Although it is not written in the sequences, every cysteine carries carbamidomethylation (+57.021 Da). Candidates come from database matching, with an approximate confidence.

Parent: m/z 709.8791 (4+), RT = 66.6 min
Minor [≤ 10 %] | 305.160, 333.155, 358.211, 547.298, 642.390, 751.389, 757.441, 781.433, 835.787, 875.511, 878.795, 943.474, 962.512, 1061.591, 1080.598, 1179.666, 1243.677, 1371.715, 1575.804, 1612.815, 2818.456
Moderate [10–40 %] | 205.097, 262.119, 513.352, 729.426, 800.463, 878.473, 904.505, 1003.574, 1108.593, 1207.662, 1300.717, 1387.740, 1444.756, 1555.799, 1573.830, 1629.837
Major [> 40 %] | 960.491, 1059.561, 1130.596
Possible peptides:
1) GFGAYVRPLFVGQGSGLAVCASEPLKR [0.99]
Modified residues: only the fixed ones; Chemical formula: C128H202N36O35S; Theoretical neutral mass: 2835.4854 Da; Share of listed intensity explained: 81%; Source protein: 3'(2'),5'-bisphosphate nucleotidase (SMACR_04112, A0A8S8ZIN2); Residues: 223-249; Species: Sordaria macrospora; Observed mass: 2835.487 Da
Peak labels:
513.352: y4
642.390: y5
729.426: y6
800.463: y7
960.491: y8
1059.561: y9
1130.596: y10
1243.677: y11
1387.740: y13
1444.756: y14
1629.837: y16
205.097: b2
262.119: b3
333.155: b4
751.389: b7
1108.593: b10
1207.662: b11
943.474: y8-NH3
1555.799: y15-NH3
1612.815: y16-NH3
1575.804: b16-H2O
305.160: a4
1080.598: a10
1179.666: a11
358.211: int. PLF

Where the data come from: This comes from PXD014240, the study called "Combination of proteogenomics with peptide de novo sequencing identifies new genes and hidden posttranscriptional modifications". Derived from Sordaria macrospora. Sample conditions: strain: R19027 (wild type); genotype: wild type; genome: PRJNA391581; material: mycelium; time: 7 days; medium: BMM liquid medium; method: trypsin digestion, pH 8. Enzyme: trypsin.